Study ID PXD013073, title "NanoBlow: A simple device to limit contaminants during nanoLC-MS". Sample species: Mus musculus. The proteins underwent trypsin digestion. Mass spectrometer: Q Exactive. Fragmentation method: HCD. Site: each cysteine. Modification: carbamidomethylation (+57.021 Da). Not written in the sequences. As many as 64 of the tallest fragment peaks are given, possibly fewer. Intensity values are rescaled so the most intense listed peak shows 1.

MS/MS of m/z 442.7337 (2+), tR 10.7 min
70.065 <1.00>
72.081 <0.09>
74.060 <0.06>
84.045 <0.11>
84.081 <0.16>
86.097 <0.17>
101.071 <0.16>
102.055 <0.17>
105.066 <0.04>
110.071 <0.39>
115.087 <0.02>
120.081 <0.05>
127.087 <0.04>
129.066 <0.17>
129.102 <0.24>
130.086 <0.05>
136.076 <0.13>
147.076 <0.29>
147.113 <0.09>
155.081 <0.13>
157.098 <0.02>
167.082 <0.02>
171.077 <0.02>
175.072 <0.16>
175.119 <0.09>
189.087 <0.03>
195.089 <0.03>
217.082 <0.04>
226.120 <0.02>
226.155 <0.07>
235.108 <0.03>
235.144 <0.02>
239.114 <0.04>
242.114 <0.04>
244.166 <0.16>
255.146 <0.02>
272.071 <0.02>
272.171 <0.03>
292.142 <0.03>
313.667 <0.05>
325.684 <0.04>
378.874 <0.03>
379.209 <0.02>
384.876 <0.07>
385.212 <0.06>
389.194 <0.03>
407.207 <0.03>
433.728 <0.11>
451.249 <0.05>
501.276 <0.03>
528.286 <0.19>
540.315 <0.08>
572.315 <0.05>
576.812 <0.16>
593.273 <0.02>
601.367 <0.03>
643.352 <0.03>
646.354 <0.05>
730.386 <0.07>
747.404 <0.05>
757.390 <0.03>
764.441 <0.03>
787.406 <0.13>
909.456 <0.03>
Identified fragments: 70.07 immonium P, 101.07 immonium Q, 787.41 y8, 155.08 b2, 84.05 immonium Q-NH3, 433.73 precursor-H2O++, 175.12 y1, 730.39 y7, 74.06 immonium T, 313.67 y6-NH3++, 572.32 y5, 127.09 a2, 242.11 b3, 272.17 y2, 643.35 y6, 501.28 y4, 255.15 y2-NH3
Best match: PGSAAQTPR
ID confidence: 95%
Chemical formula: C36H61N13O13
Calculated monoisotopic mass: 883.4512 Da
Precursor mass error: +1.9 ppm
Intensity explained: 36%
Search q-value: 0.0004
Source protein: Dihydropyrimidinase-related protein 1 (Crmp1, Q6P1J1)
Location: 21-29
Neutral mass: 883.453 Da